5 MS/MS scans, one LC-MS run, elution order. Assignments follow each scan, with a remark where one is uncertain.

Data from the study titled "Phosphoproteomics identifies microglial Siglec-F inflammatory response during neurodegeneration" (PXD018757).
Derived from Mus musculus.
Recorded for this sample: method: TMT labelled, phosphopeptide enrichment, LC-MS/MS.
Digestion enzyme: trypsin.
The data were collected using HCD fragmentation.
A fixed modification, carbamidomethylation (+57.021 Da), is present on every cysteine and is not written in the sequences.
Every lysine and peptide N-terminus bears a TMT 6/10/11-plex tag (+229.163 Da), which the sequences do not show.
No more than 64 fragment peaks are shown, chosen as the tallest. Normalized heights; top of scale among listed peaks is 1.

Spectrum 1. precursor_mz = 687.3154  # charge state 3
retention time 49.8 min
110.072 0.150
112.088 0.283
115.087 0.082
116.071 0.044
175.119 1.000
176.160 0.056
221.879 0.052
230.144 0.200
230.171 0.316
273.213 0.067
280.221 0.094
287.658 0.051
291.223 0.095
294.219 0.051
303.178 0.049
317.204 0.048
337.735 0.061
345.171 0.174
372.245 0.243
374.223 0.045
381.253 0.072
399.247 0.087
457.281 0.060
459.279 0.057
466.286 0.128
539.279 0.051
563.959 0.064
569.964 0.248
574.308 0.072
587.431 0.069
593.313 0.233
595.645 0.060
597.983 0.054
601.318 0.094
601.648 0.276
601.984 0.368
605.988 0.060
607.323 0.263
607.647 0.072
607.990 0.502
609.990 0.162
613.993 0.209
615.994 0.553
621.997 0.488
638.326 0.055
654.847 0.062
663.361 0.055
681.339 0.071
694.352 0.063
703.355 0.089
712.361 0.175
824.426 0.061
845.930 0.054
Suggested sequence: KSS(+79.97)TS(+79.97)FDDDAGRR
Confidence: 0.45
Close rivals: KSS(+79.97)T(+79.97)SFDDDAGRR, 0.25; KSST(+79.97)S(+79.97)FDDDAGRR, 0.10; KS(+79.97)STS(+79.97)FDDDAGRR, 0.05
Neutral mass: 2058.924 Da
Labelled peaks (best match):
110.072 0.150 ?
112.088 0.283 R-NH3 immonium
115.087 0.082 ?
116.071 0.044 ?
175.119 1.000 y1
176.160 0.056 ?
221.879 0.052 ?
230.144 0.200 y4²⁺
230.171 0.316 whole tag
273.213 0.067 ?
280.221 0.094 ?
287.658 0.051 y5²⁺
291.223 0.095 ?
294.219 0.051 b1²⁺
303.178 0.049 ?
317.204 0.048 ?
337.735 0.061 b2²⁺
345.171 0.174 y6²⁺
372.245 0.243 b3-H3PO4²⁺
374.223 0.045 ?
381.253 0.072 ?
399.247 0.087 ?
457.281 0.060 ?
459.279 0.057 y4
466.286 0.128 ?
539.279 0.051 ?
563.959 0.064 ?
569.964 0.248 ?
574.308 0.072 y5
587.431 0.069 b1
593.313 0.233 ?
595.645 0.060 ?
597.983 0.054 ?
601.318 0.094 ?
601.648 0.276 ?
601.984 0.368 ?
605.988 0.060 ?
607.323 0.263 ?
607.647 0.072 ?
607.990 0.502 ?
609.990 0.162 ?
613.993 0.209 ?
615.994 0.553 ?
621.997 0.488 ?
638.326 0.055 ?
654.847 0.062 ?
663.361 0.055 ?
681.339 0.071 ?
694.352 0.063 ?
703.355 0.089 ?
712.361 0.175 ?
824.426 0.061 ?
845.930 0.054 ?

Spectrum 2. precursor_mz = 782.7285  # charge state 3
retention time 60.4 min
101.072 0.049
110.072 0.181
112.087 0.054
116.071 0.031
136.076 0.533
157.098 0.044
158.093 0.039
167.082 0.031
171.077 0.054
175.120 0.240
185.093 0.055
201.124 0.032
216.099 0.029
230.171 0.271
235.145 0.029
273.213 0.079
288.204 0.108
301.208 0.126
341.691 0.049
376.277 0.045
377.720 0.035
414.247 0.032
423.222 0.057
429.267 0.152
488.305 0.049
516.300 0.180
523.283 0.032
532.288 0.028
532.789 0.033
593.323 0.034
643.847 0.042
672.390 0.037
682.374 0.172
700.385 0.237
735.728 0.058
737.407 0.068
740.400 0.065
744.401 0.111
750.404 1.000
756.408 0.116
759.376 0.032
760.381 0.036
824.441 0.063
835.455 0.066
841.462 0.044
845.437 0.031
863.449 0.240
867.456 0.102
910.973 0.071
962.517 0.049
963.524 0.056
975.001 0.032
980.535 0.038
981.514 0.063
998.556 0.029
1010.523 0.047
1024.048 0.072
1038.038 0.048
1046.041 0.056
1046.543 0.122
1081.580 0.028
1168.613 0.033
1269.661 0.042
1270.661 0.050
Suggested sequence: AQSPSYVTSTGVSPSRGS(+79.97)LR
Confidence: 0.65
Close rivals: AQSPSYVTSTGVSPS(+79.97)RGSLR, 0.25; AQSPSYVTSTGVS(+79.97)PSRGSLR, 0.05
Neutral mass: 2345.164 Da
Labelled peaks (best match):
101.072 0.049 Q immonium
110.072 0.181 ?
112.087 0.054 R-NH3 immonium
116.071 0.031 ?
136.076 0.533 Y immonium
157.098 0.044 GV internal
158.093 0.039 y1-NH3
167.082 0.031 SP-H2O internal
171.077 0.054 ?
175.120 0.240 y1
185.093 0.055 SP internal
201.124 0.032 VT internal
216.099 0.029 QS internal
230.171 0.271 whole tag
235.145 0.029 ?
273.213 0.079 a1
288.204 0.108 y2
301.208 0.126 b1
341.691 0.049 ?
376.277 0.045 ?
377.720 0.035 y7-H3PO4²⁺
414.247 0.032 y4-H3PO4
423.222 0.057 ?
429.267 0.152 b2
488.305 0.049 a3
516.300 0.180 b3
523.283 0.032 ?
532.288 0.028 ?
532.789 0.033 ?
593.323 0.034 y12-H3PO4²⁺
643.847 0.042 y13-H3PO4²⁺
672.390 0.037 a5
682.374 0.172 b5-H2O
700.385 0.237 b5
735.728 0.058 ?
737.407 0.068 ?
740.400 0.065 ?
744.401 0.111 ?
750.404 1.000 ?
756.408 0.116 ?
759.376 0.032 ?
760.381 0.036 ?
824.441 0.063 ?
835.455 0.066 a6
841.462 0.044 y8-H3PO4
845.437 0.031 b6-H2O
863.449 0.240 b6
867.456 0.102 ?
910.973 0.071 ?
962.517 0.049 b7
963.524 0.056 b7 iso1
975.001 0.032 ?
980.535 0.038 ?
981.514 0.063 ?
998.556 0.029 ?
1010.523 0.047 ?
1024.048 0.072 ?
1038.038 0.048 ?
1046.041 0.056 ?
1046.543 0.122 b8-NH3
1081.580 0.028 ?
1168.613 0.033 ?
1269.661 0.042 ?
1270.661 0.050 ?

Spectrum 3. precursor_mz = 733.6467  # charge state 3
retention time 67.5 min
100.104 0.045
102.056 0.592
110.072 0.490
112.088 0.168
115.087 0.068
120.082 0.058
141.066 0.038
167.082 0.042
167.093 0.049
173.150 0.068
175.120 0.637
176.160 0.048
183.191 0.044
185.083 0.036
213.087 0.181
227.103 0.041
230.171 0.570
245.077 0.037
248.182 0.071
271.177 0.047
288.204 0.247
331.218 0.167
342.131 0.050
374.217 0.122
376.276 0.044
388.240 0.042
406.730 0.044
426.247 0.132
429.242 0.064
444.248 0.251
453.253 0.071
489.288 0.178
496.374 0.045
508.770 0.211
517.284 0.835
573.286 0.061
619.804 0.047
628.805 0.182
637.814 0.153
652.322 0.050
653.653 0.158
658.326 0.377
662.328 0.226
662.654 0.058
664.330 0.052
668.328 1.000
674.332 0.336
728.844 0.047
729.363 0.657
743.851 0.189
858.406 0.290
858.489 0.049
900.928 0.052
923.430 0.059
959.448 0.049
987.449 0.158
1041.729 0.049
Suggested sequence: TGEPDEEEGT(+79.97)FRSS(+79.97)IR
Confidence: 0.50
Close rivals: TGEPDEEEGT(+79.97)FRS(+79.97)SIR, 0.25; TGEPDEEEGTFRS(+79.97)S(+79.97)IR, 0.20
Neutral mass: 2197.918 Da
Labelled peaks (best match):
100.104 0.045 ?
102.056 0.592 E immonium
110.072 0.490 ?
112.088 0.168 R-NH3 immonium
115.087 0.068 ?
120.082 0.058 F immonium
141.066 0.038 ?
167.082 0.042 ?
167.093 0.049 ?
173.150 0.068 ?
175.120 0.637 y1
176.160 0.048 ?
183.191 0.044 ?
185.083 0.036 ?
213.087 0.181 ?
227.103 0.041 ?
230.171 0.570 whole tag
245.077 0.037 ?
248.182 0.071 ?
271.177 0.047 y2-NH3
288.204 0.247 y2
331.218 0.167 b1
342.131 0.050 EPD internal
374.217 0.122 y6-H3PO4²⁺
376.276 0.044 ?
388.240 0.042 b2
406.730 0.044 ?
426.247 0.132 ?
429.242 0.064 ?
444.248 0.251 ?
453.253 0.071 ?
489.288 0.178 a3
496.374 0.045 ?
508.770 0.211 ?
517.284 0.835 b3
573.286 0.061 ?
619.804 0.047 ?
628.805 0.182 ?
637.814 0.153 ?
652.322 0.050 ?
653.653 0.158 ?
658.326 0.377 ?
662.328 0.226 ?
662.654 0.058 ?
664.330 0.052 ?
668.328 1.000 ?
674.332 0.336 ?
728.844 0.047 ?
729.363 0.657 b5
743.851 0.189 ?
858.406 0.290 b6
858.489 0.049 ?
900.928 0.052 ?
923.430 0.059 ?
959.448 0.049 a7
987.449 0.158 b7
1041.729 0.049 ?

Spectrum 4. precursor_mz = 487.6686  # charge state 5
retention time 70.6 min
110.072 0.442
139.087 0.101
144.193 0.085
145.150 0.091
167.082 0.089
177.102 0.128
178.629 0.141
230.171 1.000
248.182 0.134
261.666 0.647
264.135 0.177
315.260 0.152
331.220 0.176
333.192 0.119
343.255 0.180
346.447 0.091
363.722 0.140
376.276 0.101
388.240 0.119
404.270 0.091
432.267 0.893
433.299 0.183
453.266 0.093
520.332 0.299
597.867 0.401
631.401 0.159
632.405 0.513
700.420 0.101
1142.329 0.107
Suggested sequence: TTPPT(+79.97)QKPPSPPM(+15.99)SGK
Confidence: 0.70
Close rivals: TTPPTQKPPS(+79.97)PPM(+15.99)SGK, 0.15
Neutral mass: 2433.307 Da
Labelled peaks (best match):
110.072 0.442 ?
139.087 0.101 ?
144.193 0.085 ?
145.150 0.091 ?
167.082 0.089 ?
177.102 0.128 ?
178.629 0.141 ?
230.171 1.000 whole tag
248.182 0.134 ?
261.666 0.647 ?
264.135 0.177 ?
315.260 0.152 ?
331.220 0.176 b1
333.192 0.119 ?
343.255 0.180 ?
346.447 0.091 ?
363.722 0.140 ?
376.276 0.101 y1
388.240 0.119 ?
404.270 0.091 a2
432.267 0.893 b2
433.299 0.183 y2
453.266 0.093 ?
520.332 0.299 y3
597.867 0.401 b7-H3PO4²⁺
631.401 0.159 ?
632.405 0.513 ?
700.420 0.101 y5-CH4SO
1142.329 0.107 ?

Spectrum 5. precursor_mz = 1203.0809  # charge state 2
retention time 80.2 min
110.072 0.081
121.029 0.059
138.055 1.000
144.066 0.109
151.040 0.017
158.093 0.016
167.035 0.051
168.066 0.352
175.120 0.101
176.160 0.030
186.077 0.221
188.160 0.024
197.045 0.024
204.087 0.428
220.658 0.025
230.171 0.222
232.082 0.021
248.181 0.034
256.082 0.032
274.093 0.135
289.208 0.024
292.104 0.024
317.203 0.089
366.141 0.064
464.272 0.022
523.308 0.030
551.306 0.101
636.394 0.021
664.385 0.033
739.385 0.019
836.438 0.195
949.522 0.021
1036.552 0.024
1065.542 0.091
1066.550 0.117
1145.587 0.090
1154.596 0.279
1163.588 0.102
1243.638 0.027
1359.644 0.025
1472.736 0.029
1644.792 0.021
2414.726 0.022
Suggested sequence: SFSLGDLSHS(+79.97)PQTAQHVER
Confidence: 0.98
Close rivals: none found
PTMs: phosphorylation on S10 | Molecular formula: C97[13C]4H159N29[15N]O36P | Matched intensity: 27% | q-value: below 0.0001 | Neutral mass: 2404.147 Da
Labelled peaks:
110.072 0.081 H immonium
121.029 0.059 ?
138.055 1.000 ?
144.066 0.109 ?
151.040 0.017 ?
158.093 0.016 y1-NH3
167.035 0.051 ?
168.066 0.352 ?
175.120 0.101 y1
176.160 0.030 ?
186.077 0.221 ?
188.160 0.024 ?
197.045 0.024 ?
204.087 0.428 ?
220.658 0.025 ?
230.171 0.222 whole tag
232.082 0.021 ?
248.181 0.034 ?
256.082 0.032 ?
274.093 0.135 ?
289.208 0.024 a1
292.104 0.024 ?
317.203 0.089 b1
366.141 0.064 ?
464.272 0.022 b2
523.308 0.030 a3
551.306 0.101 b3
636.394 0.021 a4
664.385 0.033 b4
739.385 0.019 y6
836.438 0.195 b6
949.522 0.021 b7
1036.552 0.024 b8
1065.542 0.091 y9
1066.550 0.117 y9 iso1
1145.587 0.090 ?
1154.596 0.279 ?
1163.588 0.102 ?
1243.638 0.027 ?
1359.644 0.025 ?
1472.736 0.029 ?
1644.792 0.021 ?
2414.726 0.022 ?